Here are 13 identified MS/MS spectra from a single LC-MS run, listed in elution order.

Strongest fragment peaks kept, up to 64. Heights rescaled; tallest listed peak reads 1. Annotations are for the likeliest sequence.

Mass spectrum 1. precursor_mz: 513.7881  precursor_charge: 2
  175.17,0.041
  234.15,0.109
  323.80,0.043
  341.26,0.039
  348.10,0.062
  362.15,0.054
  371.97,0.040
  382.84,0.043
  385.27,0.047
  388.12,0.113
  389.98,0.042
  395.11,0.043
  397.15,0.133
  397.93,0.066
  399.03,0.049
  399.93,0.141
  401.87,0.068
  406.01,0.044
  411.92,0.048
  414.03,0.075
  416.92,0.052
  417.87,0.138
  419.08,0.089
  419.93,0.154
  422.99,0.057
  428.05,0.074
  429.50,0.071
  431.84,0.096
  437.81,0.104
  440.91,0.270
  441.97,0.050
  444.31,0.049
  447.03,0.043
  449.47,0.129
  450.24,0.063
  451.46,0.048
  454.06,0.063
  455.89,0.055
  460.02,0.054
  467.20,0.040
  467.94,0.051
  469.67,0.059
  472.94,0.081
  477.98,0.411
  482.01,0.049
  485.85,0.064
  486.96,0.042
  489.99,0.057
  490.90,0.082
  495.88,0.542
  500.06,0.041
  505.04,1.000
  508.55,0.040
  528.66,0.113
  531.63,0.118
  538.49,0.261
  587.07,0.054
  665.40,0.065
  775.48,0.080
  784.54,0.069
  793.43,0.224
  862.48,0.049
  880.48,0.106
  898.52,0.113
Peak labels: 234.15 (y2), 362.15 (y3), 449.47 (y7(2+)), 505.04 (prec-H2O(2+)), 665.40 (b5), 775.48 (b6-H2O), 784.54 (y6), 793.43 (b6), 862.48 (b7-H2O), 880.48 (b7)
Interpretation: EIERHKSK
Posterior probability: 0.99
Other candidates: nothing close

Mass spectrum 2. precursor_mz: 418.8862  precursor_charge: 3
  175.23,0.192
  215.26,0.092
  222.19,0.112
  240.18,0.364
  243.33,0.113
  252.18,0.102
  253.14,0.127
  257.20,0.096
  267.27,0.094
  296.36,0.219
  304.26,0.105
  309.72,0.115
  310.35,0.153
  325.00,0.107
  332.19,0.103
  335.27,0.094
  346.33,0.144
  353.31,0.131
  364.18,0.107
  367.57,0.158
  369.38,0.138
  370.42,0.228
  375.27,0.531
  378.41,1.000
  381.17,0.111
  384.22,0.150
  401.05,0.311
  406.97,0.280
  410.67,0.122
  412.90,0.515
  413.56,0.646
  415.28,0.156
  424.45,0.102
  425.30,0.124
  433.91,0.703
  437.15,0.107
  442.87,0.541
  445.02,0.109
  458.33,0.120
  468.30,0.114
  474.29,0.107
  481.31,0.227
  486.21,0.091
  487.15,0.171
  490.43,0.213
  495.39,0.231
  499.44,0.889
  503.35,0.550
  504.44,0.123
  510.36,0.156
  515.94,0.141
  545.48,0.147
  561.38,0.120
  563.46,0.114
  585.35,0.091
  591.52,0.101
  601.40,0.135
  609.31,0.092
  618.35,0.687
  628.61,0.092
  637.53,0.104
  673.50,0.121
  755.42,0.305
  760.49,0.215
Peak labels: 175.23 (y1), 240.18 (b2-H2O), 304.26 (y2), 309.72 (y5(2+)), 353.31 (b3-H2O), 375.27 (y3), 378.41 (y6(2+)), 412.90 (prec-H2O(3+)), 442.87 (y7(2+)), 499.44 (y8(2+)), 503.35 (y4), 504.44 (y4 M+1), 563.46 (y9(2+)), 618.35 (y5), 755.42 (y6)
Interpretation: EKIEHDKAER
Posterior probability: 0.99
Other candidates: nothing close

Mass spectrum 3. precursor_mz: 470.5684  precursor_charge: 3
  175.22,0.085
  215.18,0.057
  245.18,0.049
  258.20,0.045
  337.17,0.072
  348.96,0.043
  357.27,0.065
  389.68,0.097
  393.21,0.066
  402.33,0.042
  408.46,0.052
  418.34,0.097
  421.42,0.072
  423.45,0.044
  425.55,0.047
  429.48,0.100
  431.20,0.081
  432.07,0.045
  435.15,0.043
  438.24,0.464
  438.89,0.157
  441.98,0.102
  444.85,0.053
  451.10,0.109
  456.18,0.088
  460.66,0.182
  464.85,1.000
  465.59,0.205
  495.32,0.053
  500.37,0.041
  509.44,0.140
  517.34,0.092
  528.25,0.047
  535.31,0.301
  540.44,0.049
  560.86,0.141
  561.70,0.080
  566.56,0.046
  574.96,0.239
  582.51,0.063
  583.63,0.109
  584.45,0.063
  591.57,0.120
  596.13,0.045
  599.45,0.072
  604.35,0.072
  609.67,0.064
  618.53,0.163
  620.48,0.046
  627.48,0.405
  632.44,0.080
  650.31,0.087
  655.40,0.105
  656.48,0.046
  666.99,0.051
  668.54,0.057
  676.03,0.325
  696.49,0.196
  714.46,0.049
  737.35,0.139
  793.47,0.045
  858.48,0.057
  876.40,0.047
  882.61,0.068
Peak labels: 175.22 (y1), 245.18 (y2-NH3), 389.68 (y11(3+)), 393.21 (y3), 418.34 (b4), 429.48 (b8-H2O(2+)), 438.24 (b8(2+)), 509.44 (b10(2+)), 517.34 (b5), 535.31 (y5), 540.44 (y10(2+)), 574.96 (b11(2+) or y11-H2O(2+)), 583.63 (y11(2+)), 618.53 (b12(2+) or y12-H2O(2+)), 627.48 (y12(2+)), 650.31 (y6), 655.40 (b6-H2O), 656.48 (b6-H2O M+1), 737.35 (y7), 858.48 (b8-NH3), 876.40 (y8-NH3)
Interpretation: RSSSVRSDAAMSR
Posterior probability: 0.99
Other candidates: nothing close

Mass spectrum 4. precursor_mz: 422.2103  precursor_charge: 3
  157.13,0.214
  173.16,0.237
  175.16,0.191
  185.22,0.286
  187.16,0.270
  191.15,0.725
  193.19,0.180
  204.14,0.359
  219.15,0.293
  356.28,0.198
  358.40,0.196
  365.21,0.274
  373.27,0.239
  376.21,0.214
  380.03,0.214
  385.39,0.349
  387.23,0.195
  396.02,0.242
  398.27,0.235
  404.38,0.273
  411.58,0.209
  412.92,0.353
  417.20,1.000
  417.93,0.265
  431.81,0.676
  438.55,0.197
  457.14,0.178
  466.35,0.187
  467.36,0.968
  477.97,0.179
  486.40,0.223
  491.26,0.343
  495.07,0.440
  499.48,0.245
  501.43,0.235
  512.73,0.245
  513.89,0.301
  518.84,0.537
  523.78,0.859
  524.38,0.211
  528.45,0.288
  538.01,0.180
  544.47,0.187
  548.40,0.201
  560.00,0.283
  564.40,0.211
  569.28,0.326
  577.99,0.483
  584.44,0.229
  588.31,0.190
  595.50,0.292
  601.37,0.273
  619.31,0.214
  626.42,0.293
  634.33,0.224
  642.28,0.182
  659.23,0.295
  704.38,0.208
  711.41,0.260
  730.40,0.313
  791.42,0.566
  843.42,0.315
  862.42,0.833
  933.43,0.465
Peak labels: 187.16 (y2-NH3), 191.15 (a2), 204.14 (y2), 219.15 (b2), 376.21 (y4), 431.81 (y9(2+)), 467.36 (y10(2+)), 491.26 (y5), 523.78 (y11(2+)), 560.00 (b12(2+)), 601.37 (y6-H2O), 619.31 (y6), 791.42 (y8), 862.42 (y9), 933.43 (y10)
Interpretation: AFLAAGDKDGDGK
Posterior probability: 0.99
Other candidates: nothing close

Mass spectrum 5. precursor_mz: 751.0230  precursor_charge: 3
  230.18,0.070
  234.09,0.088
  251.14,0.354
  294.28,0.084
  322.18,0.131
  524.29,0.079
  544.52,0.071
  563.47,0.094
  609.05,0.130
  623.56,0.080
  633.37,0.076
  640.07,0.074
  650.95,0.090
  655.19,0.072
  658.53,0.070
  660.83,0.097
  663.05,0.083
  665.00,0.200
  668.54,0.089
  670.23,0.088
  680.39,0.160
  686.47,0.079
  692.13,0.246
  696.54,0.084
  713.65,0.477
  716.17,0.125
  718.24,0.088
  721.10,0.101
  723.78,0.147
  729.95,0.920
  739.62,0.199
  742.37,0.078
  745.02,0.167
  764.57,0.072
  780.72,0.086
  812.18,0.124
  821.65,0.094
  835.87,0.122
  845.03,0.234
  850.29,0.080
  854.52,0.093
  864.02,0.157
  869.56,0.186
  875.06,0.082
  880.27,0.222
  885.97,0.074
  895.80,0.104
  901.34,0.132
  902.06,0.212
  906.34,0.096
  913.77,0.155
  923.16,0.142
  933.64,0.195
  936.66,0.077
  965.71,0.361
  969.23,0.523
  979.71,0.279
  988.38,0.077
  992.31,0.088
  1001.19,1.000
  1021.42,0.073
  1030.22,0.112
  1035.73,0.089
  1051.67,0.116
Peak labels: 251.14 (b2), 294.28 (y2 or a3), 322.18 (b3), 524.29 (y4), 544.52 (y8(2+)), 563.47 (b5), 609.05 (y9(2+)), 713.65 (y17(3+)), 745.02 (prec-H2O(3+)), 780.72 (y12(2+)), 845.03 (y13(2+)), 901.34 (y14(2+)), 965.71 (y15(2+)), 979.71 (b16(2+)), 1001.19 (y16(2+)), 1035.73 (b9)
Interpretation: LHAKIEEVDEERYDTEM[Oxidation]K
Posterior probability: 0.99
Other candidates: nothing close

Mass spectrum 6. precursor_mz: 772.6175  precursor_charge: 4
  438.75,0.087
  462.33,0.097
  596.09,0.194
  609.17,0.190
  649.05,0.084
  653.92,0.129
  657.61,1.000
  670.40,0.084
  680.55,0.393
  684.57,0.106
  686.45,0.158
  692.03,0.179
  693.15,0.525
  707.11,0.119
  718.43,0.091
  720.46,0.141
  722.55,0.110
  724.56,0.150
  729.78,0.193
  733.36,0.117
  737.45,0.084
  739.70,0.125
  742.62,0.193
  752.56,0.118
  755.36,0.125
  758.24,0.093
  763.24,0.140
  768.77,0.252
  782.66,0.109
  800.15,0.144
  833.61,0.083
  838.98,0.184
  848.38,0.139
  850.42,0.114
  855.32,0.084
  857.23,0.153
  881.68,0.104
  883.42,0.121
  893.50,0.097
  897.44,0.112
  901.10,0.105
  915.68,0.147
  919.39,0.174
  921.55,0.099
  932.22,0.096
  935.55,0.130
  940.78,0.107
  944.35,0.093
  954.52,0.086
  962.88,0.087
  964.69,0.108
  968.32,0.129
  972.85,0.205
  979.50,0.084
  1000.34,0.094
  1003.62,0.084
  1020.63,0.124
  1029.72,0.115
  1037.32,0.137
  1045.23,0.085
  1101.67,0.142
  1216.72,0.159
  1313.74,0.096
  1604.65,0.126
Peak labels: 657.61 (y12(2+)), 686.45 (b7), 693.15 (y13(2+)), 742.62 (y14(2+)), 800.15 (y15(2+)), 850.42 (y7), 921.55 (y8), 972.85 (y18(2+)), 1003.62 (y9-NH3), 1020.63 (y9), 1037.32 (y19(2+)), 1101.67 (y20(2+) or y10-H2O), 1216.72 (y11), 1313.74 (y12), 1604.65 (b15)
Interpretation: VTEPSATAEEEDDDDVAPPVVAPRPDHTK
Posterior probability: 0.99
Other candidates: nothing close

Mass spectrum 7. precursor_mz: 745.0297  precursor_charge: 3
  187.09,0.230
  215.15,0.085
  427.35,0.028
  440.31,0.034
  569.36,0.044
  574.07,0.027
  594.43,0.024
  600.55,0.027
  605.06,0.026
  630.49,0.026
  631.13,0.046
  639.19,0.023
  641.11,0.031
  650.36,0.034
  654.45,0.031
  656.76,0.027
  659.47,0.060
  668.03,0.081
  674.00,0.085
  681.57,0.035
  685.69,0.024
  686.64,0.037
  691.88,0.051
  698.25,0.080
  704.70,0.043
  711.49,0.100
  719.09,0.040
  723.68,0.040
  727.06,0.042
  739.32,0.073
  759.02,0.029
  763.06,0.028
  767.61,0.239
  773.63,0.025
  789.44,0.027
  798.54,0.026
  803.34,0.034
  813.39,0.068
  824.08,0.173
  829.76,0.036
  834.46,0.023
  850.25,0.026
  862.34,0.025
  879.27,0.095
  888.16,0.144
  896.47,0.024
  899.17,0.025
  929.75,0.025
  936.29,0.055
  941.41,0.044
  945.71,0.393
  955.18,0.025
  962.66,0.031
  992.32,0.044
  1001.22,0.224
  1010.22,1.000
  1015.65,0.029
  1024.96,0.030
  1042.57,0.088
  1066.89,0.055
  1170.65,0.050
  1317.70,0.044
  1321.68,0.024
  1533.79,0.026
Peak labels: 187.09 (a2), 215.15 (b2), 440.31 (y3), 569.36 (y4), 650.36 (y10-H2O(2+)), 659.47 (y10(2+)), 668.03 (y16-H2O(3+) or y16-NH3(3+)), 674.00 (y16(3+)), 698.25 (y5), 767.61 (y12(2+)), 813.39 (y6), 824.08 (y13(2+) or b14-H2O(2+)), 879.27 (y14-H2O(2+) or y14-NH3(2+)), 888.16 (y14(2+)), 941.41 (y7), 945.71 (y15(2+)), 1001.22 (y16-H2O(2+)), 1010.22 (y16(2+)), 1042.57 (y8), 1170.65 (y9), 1317.70 (y10), 1533.79 (y12)
Interpretation: TLEDQLSEFKTKDEEHQR
Posterior probability: 0.99
Other candidates: nothing close

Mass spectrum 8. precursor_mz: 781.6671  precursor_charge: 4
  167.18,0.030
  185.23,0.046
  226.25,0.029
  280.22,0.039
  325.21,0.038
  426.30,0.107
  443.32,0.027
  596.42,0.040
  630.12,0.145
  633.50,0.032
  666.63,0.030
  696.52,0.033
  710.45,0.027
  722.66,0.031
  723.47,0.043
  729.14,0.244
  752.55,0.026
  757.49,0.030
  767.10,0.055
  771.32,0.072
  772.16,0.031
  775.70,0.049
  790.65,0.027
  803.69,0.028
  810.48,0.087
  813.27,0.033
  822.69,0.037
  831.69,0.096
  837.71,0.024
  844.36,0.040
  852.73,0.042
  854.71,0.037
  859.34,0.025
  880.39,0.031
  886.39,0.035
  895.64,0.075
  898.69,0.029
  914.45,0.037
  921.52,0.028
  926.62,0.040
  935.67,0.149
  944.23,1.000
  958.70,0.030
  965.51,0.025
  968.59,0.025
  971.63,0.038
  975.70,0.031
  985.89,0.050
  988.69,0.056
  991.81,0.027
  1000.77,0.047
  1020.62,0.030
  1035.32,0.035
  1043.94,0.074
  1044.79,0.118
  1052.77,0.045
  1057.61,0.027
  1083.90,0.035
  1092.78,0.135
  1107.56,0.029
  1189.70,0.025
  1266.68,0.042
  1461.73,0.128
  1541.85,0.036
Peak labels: 426.30 (y5-NH3), 443.32 (y5), 696.52 (b7), 810.48 (b8), 831.69 (b16-H2O(2+)), 988.69 (y20(2+)), 1020.62 (b10), 1052.77 (y21(2+)), 1189.70 (y12), 1541.85 (y16)
Interpretation: APPPVAYNPIQSPSYPLAATKSQSKSPGAAK
Posterior probability: 0.90
Other candidates: nothing close

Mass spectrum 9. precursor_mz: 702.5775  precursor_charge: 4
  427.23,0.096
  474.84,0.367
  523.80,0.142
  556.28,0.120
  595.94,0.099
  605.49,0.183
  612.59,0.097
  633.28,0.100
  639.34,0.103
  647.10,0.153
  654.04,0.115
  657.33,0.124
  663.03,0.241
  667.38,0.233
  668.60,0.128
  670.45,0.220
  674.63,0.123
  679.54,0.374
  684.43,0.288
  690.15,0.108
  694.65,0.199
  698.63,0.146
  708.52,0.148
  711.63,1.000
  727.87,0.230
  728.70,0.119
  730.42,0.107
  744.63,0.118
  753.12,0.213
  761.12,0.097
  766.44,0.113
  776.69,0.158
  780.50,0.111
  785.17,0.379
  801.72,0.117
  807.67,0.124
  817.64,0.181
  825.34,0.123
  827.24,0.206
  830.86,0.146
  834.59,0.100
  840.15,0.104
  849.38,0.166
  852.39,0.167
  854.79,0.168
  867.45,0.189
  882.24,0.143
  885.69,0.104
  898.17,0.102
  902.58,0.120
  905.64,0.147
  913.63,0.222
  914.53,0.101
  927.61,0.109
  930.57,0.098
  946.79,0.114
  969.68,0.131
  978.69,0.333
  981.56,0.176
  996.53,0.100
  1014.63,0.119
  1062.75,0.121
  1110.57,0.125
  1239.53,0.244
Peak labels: 474.84 (y12(3+)), 663.03 (y11(2+)), 667.38 (b5-NH3), 684.43 (b5), 711.63 (y12(2+)), 730.42 (y6), 785.17 (y13(2+)), 849.38 (y14(2+) or y7-H2O), 852.39 (b7), 867.45 (y7), 978.69 (y16(2+)), 981.56 (b8), 1062.75 (y18(2+)), 1110.57 (b9), 1239.53 (b10)
Interpretation: YKMNFPAEEEFPDLTKHNNHM[Oxidation]AK
Posterior probability: 0.98
Other candidates: nothing close

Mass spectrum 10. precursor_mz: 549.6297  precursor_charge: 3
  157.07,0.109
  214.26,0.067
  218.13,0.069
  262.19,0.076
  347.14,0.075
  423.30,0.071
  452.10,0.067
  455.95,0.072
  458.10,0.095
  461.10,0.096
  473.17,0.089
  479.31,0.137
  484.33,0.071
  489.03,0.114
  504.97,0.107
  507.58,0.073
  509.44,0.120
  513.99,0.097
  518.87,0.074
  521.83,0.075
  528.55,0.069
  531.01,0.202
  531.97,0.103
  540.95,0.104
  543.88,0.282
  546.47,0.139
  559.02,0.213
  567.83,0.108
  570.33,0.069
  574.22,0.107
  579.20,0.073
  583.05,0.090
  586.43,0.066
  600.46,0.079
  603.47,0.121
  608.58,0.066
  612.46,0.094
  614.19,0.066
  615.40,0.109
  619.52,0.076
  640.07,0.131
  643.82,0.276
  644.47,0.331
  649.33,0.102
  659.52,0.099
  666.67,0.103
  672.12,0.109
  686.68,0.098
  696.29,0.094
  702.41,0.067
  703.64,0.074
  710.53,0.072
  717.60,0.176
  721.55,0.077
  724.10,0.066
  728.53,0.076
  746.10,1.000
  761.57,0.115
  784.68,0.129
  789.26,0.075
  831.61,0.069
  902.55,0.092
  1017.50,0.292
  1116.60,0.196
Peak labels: 157.07 (b2), 218.13 (y2), 473.17 (b10(2+)), 509.44 (y10(2+)), 543.88 (prec-H2O(3+)), 559.02 (y11(2+)), 574.22 (y6), 615.40 (y12(2+)), 643.82 (y13(2+)), 702.41 (y7), 717.60 (y14(2+)), 746.10 (y15(2+)), 902.55 (y9), 1017.50 (y10), 1116.60 (y11)
Interpretation: GVGFGLVDAEKDAAVAK
Posterior probability: 0.99
Other candidates: nothing close

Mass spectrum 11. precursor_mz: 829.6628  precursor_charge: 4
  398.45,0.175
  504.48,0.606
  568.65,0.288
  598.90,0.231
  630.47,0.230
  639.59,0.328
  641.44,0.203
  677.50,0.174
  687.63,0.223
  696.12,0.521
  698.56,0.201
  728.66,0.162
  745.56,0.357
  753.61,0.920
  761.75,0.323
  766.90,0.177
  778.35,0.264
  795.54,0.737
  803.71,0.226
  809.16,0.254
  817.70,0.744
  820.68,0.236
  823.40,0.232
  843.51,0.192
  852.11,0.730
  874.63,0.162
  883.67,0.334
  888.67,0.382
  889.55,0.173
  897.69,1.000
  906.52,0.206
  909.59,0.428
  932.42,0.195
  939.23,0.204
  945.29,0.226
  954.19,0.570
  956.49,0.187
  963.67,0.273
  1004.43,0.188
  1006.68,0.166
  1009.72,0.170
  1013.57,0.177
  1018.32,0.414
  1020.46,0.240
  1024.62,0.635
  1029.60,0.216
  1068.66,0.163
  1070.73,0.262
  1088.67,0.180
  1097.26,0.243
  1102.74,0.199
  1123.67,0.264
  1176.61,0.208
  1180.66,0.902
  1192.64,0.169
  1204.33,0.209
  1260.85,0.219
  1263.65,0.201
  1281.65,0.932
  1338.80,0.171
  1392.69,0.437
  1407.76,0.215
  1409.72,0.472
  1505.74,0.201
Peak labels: 398.45 (y7(2+)), 504.48 (y4), 639.59 (b11(2+)), 641.44 (y5), 696.12 (b12(2+)), 698.56 (y6), 745.56 (b6), 753.61 (b13(2+)), 761.75 (y14(2+)), 795.54 (y7), 817.70 (b14(2+)), 888.67 (b15-H2O(2+)), 897.69 (b15(2+)), 909.59 (y8), 954.19 (b16(2+)), 956.49 (b8), 963.67 (y17(2+)), 1006.68 (y9-H2O), 1013.57 (b9), 1018.32 (b17(2+)), 1020.46 (y18(2+)), 1024.62 (y9), 1068.66 (b18(2+) or y28(3+)), 1070.73 (y19(2+)), 1097.26 (b19(2+)), 1123.67 (y10), 1176.61 (b10), 1180.66 (y11), 1204.33 (b21(2+)), 1263.65 (y12-H2O), 1281.65 (y12), 1409.72 (y13), 1505.74 (b13)
Interpretation: LRDKMTPNGYTLDQC[Carbamidomethyl]IQTGVDNPGHPFIK
Posterior probability: 0.99
Other candidates: nothing close

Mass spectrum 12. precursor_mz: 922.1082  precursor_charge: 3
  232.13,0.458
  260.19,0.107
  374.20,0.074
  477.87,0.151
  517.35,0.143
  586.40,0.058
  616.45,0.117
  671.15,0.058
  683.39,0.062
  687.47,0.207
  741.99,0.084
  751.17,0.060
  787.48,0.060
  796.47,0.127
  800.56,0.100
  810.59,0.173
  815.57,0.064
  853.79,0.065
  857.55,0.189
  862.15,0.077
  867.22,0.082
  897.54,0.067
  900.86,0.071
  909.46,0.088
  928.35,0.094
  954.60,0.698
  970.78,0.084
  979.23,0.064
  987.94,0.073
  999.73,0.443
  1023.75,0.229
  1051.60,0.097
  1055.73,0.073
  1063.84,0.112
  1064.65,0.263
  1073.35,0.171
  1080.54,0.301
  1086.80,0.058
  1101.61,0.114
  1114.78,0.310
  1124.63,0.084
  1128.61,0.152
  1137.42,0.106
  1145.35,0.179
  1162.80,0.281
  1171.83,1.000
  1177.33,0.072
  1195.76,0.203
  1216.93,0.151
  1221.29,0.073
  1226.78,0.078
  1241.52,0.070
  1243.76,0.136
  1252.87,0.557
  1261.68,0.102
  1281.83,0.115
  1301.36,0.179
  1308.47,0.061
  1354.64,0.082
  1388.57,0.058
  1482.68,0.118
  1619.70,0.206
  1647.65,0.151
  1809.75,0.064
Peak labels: 683.39 (y5), 741.99 (y12(2+)), 796.47 (y6), 810.59 (y13(2+)), 867.22 (y14(2+)), 909.46 (y7), 928.35 (b16(2+)), 987.94 (y16(2+)), 1023.75 (y17(2+)), 1073.35 (y18(2+)), 1124.63 (y9), 1137.42 (y19(2+)), 1145.35 (b10), 1216.93 (y20(2+)), 1281.83 (y21(2+)), 1354.64 (y11), 1482.68 (y12), 1619.70 (y13)
Interpretation: TTEC[Carbamidomethyl]QVAELIHQDDSKILYC[Carbamidomethyl]NAR
Posterior probability: 0.99
Other candidates: nothing close

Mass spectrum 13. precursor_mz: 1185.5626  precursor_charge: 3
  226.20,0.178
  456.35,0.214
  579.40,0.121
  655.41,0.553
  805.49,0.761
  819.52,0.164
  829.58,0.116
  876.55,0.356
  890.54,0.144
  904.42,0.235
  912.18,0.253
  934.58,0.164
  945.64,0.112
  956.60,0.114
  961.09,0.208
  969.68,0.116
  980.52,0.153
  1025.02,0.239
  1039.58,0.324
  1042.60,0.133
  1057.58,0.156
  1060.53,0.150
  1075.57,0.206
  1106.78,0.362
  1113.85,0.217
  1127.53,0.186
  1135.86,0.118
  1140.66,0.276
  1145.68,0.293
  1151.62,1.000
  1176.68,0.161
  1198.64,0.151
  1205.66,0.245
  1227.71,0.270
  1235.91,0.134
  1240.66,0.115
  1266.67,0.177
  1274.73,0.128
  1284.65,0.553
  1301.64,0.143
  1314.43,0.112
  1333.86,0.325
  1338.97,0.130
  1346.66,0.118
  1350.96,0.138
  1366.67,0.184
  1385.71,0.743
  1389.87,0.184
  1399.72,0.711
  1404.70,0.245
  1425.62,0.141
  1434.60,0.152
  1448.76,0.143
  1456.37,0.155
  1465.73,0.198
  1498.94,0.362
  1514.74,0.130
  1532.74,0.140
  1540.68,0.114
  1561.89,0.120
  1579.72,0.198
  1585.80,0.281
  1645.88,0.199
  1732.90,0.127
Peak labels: 579.40 (y5), 805.49 (y7), 819.52 (b7), 876.55 (y8), 912.18 (b16(2+)), 934.58 (b8), 1039.58 (y9), 1106.78 (b10), 1140.66 (y10), 1205.66 (b11), 1227.71 (y11), 1266.67 (y12-H2O), 1284.65 (y12), 1366.67 (b25-H2O(2+)), 1385.71 (y13), 1448.76 (b13-H2O), 1498.94 (y14), 1561.89 (b14-H2O), 1579.72 (b14), 1585.80 (y15), 1732.90 (y16)
Interpretation: MFVVDKVDGDVC[Carbamidomethyl]TLNEFSITGSTYAPEGEVFK
Posterior probability: 0.99
Other candidates: nothing close

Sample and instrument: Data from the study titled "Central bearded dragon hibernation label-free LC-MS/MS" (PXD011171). Organism: Pogona vitticeps. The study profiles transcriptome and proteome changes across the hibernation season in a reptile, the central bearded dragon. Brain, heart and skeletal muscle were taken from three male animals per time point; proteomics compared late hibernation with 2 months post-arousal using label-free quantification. The protease used was trypsin. Mass spectrometer: Orbitrap Fusion Lumos. Expect fragment mass errors of up to 0.5 m/z.